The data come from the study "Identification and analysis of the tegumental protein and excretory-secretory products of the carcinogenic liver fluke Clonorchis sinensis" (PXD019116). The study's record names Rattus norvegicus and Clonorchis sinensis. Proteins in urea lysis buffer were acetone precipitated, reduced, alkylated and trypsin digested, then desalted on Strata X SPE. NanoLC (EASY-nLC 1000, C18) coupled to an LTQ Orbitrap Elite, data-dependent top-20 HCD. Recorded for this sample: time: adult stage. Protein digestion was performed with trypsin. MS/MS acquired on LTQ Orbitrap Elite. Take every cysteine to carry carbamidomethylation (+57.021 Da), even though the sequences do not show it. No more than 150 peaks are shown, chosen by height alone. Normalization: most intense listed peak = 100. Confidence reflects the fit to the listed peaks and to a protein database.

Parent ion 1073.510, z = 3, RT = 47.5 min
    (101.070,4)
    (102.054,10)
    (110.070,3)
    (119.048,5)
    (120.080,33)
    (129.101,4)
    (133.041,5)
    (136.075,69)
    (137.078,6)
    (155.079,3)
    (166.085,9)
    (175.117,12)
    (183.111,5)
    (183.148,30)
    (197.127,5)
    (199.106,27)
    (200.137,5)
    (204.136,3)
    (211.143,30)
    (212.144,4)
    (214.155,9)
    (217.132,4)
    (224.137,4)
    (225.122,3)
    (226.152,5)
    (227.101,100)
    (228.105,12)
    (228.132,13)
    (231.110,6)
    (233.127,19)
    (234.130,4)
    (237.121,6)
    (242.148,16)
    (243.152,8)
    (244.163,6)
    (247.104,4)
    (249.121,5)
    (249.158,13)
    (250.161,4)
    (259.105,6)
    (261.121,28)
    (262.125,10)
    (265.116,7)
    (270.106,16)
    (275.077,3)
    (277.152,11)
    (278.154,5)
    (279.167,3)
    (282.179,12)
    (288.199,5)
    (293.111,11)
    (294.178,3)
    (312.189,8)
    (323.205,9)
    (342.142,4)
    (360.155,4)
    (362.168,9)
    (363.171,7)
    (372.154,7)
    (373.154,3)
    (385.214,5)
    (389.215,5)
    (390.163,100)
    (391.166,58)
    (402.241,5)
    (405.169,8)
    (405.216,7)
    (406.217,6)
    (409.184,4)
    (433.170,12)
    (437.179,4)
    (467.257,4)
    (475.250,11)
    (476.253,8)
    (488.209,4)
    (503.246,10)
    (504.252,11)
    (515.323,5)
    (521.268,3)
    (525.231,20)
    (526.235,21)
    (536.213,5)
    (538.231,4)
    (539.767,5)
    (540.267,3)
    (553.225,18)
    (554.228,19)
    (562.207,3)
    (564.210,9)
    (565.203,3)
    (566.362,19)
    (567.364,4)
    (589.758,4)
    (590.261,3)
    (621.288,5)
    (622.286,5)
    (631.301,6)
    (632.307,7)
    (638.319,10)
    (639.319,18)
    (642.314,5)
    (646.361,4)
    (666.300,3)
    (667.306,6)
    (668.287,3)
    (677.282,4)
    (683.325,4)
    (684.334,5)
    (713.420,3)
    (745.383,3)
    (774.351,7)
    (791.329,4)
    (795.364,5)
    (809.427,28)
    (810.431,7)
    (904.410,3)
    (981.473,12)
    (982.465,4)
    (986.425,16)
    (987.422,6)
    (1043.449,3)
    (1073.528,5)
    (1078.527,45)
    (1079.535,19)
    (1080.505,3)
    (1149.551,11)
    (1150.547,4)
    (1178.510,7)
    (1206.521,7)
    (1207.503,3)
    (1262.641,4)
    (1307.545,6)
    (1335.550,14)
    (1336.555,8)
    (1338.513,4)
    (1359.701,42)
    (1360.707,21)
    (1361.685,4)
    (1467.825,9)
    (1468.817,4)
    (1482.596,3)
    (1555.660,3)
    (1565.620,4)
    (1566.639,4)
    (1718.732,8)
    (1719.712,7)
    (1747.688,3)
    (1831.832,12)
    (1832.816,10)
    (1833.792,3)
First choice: LNCTERPDGYEFTYLPLAPGDYMINIR [firm]
Modifications: only the fixed ones
Elemental formula: C144H216N36O44S2
Intensity explained: 34%
Protein: Filamin (CLF_101494, G7Y5W0)
Residues: 2329-2355
Organism: Clonorchis sinensis
Peak assignments: 102.054 -> immonium E; 120.080 -> immonium F; 133.041 -> immonium C(cam); 136.075 -> immonium Y; 137.078 -> immonium Y 13C; 175.117 -> y1; 200.137 -> a2; 228.132 -> b2; 270.106 -> int. PDG; 282.179 -> int. PLA; 288.199 -> y2; 385.214 -> y3-NH3; 402.241 -> y3; 405.216 -> y6 2+; 433.170 -> int. PDGY; 475.250 -> int. TYLP; 515.323 -> y4; 539.767 -> y9 2+; 540.267 -> y9 2+ 13C; 562.207 -> int. PDGYE; 564.210 -> int. PGDYM; 646.361 -> y5; 668.287 -> b11 2+; 774.351 -> b6; 809.427 -> y6; 810.431 -> y6 13C; 981.473 -> y8; 986.425 -> b8; 987.422 -> b8 13C; 1043.449 -> b9; 1078.527 -> y9; 1079.535 -> y9 13C; 1149.551 -> y10; 1150.547 -> y10 13C; 1178.510 -> a10; 1206.521 -> b10; 1262.641 -> y11; 1335.550 -> b11; 1336.555 -> b11 13C; 1359.701 -> y12; 1360.707 -> y12 13C; 1482.596 -> b12